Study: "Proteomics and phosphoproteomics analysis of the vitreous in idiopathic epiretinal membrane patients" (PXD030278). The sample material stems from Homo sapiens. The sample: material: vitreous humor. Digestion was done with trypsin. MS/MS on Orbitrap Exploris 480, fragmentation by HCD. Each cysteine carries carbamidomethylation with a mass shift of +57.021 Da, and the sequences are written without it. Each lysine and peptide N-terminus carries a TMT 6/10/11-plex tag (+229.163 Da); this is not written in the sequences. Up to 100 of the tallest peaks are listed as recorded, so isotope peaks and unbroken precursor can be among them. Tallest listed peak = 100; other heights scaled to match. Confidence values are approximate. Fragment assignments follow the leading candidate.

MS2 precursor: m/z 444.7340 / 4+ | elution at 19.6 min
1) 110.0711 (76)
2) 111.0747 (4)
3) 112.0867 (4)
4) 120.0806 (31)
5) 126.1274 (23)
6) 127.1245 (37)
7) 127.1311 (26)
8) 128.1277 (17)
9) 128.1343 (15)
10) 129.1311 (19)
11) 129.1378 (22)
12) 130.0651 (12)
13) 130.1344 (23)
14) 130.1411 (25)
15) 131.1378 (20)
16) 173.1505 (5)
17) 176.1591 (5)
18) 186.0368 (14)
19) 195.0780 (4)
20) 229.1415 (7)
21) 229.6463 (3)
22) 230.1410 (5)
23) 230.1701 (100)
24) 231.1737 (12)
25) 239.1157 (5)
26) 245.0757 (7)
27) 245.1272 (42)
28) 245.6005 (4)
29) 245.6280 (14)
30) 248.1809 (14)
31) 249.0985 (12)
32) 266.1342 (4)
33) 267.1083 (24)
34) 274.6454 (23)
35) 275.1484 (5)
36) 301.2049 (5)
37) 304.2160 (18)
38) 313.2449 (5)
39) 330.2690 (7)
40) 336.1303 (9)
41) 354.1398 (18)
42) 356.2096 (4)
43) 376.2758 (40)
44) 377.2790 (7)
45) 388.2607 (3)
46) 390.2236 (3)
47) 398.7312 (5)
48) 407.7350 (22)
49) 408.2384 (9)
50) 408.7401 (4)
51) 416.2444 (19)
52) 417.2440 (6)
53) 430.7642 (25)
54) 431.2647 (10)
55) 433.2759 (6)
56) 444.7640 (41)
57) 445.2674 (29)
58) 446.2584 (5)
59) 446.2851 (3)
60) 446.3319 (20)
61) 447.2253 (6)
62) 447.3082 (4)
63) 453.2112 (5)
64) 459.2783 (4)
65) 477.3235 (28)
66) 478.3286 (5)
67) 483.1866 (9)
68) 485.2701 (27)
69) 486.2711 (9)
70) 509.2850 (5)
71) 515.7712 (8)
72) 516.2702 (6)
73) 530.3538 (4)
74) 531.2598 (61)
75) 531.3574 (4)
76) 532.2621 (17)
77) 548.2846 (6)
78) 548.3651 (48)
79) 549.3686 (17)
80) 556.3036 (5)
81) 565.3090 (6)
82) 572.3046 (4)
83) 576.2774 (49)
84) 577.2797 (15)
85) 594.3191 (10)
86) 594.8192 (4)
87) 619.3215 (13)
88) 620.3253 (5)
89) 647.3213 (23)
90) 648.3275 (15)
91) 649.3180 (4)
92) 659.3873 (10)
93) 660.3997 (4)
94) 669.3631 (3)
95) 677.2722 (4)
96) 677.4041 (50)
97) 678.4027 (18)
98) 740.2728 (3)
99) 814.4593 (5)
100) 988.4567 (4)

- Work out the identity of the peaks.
  y1 +K = 376.2758, y2 +T = 477.3235, y3 +A = 548.3651, y4 +E = 677.4041, y5 +H = 814.4593, y5^2+ = 407.7350, y7^2+ +SE = 515.7712, y8^2+ +V = 565.3090, b1 +W = 416.2444, b2 +C = 576.2774, b3 +A = 647.3213, y3-18 = 530.3538, y4-18 = 659.3873, y5-18^2+ = 398.7312, y8-18^2+ = 556.3036, a1 = 388.2607, a2 = 548.2846, a3 = 619.3215, internal-EH-28 = 239.1157, internal-EH-18 = 249.0985, internal-EH = 267.1083, internal-SEH-18 = 336.1303, internal-SEH = 354.1398, internal-VSEH = 453.2112, internal-SEHE = 483.1866, Imm-H = 110.0711, cleaved tag = 230.1701, reporter ion = 126.1274, reporter ion = 127.1245, reporter ion = 127.1311, reporter ion = 128.1277, reporter ion = 128.1343, reporter ion = 129.1311, reporter ion = 129.1378, reporter ion = 130.1344, reporter ion = 130.1411, reporter ion = 131.1378, Imm-H M+1 = 111.0747, cleaved tag M+1 = 231.1737, y1 M+1 = 377.2790, y5^2+ M+1 = 408.2384, y5^2+ M+2 = 408.7401, b1 M+1 = 417.2440, y2 M+1 = 478.3286, y7^2+ M+1 = 516.2702, y3 M+1 = 549.3686, b2 M+1 = 577.2797, a3 M+1 = 620.3253, b3 M+1 = 648.3275, y4 M+1 = 678.4027

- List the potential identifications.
  WCAVSEHEATK [high]

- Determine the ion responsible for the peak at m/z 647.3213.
  m/z 647.3213 = b3; the first 3 residues (WCA), charge 1+.

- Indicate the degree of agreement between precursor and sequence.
  The m/z calculates to 444.7342, so the error is -0.5 ppm.

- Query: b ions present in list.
  b1, b2 and b3.

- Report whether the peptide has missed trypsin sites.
  None present.